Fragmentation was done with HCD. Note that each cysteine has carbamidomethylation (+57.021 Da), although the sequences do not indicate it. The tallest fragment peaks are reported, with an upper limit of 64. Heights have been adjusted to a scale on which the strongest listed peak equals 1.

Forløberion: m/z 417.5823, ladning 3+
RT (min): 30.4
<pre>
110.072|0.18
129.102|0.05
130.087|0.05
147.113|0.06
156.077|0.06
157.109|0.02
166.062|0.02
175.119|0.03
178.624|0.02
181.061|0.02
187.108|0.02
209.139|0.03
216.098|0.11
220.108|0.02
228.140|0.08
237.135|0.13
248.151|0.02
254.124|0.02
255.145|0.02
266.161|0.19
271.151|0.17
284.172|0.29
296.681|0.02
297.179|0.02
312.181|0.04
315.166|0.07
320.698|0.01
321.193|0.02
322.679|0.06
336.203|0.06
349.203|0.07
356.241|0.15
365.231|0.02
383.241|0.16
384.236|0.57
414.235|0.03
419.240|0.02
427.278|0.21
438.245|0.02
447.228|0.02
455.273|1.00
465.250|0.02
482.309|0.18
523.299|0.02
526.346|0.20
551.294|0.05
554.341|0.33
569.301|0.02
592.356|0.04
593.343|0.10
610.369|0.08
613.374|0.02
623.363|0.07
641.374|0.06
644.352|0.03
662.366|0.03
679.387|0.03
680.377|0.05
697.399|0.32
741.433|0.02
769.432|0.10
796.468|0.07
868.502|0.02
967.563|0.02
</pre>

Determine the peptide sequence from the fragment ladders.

The precursor appears at m/z 417.5823 with charge 3+; its neutral mass is 1249.725 Da.

y ladder from the C-terminus, baseline water + proton = 19.018:
y1 147.113: +128.095 = K
y2 284.172: +137.059 = H
y3 383.241: +99.069 = V
y4 482.309: +99.068 = V
y5 610.369: +128.060 = Q
y6 697.399: +87.030 = S
y7 796.468: +99.069 = V
Subtract the last y ion from the whole peptide (MH+): 454.26 = a gap, not read here

b fragments, read from the N-terminus, starting with one proton (1.007):
b2 271.151: +270.144 = a gap that fits N + R (order open)
b3 384.236: +113.085 = L/I
b4 455.273: +71.037 = A
b5 554.341: +99.068 = V
b6 641.374: +87.033 = S
b7 769.432: +128.058 = Q
b8 868.502: +99.070 = V
b9 967.563: +99.061 = V
From the last b ion to the whole peptide (MH+, less water): 265.16 = a gap that fits H + K (order open)

What the steps support is [gap 270.144]LAVSQVVHK; they leave the rest open. I and L are not distinguished.

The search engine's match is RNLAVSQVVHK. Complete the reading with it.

- RN: calculated 270.144, observed 270.144
Peptide mass: 1249.726 Da (calculated).

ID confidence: near certain, 99%
Identified fragments:
immonium H: 110.072
y1-H2O: 129.102
y1-NH3: 130.087
y1: 147.113
internal VS: 187.108
internal VH-CO: 209.139
internal SQ: 216.098
b4++: 228.140
internal VH: 237.135
b2-NH3: 254.124
y2-H2O: 266.161
b2: 271.151
y2: 284.172
internal VSQ: 315.166
b6++: 321.193
internal VVH: 336.203
y6++: 349.203
a3: 356.241
y3-H2O: 365.231
y3: 383.241
b3: 384.236
internal VSQV: 414.235
a4: 427.278
b4-NH3: 438.245
b4: 455.273
y4: 482.309
a5: 526.346
b5: 554.341
y5-NH3: 593.343
y5: 610.369
a6: 613.374
b6-H2O: 623.363
b6: 641.374
y6-H2O: 679.387
y6-NH3: 680.377
y6: 697.399
a7: 741.433
b7: 769.432
y7: 796.468
b8: 868.502
b9: 967.563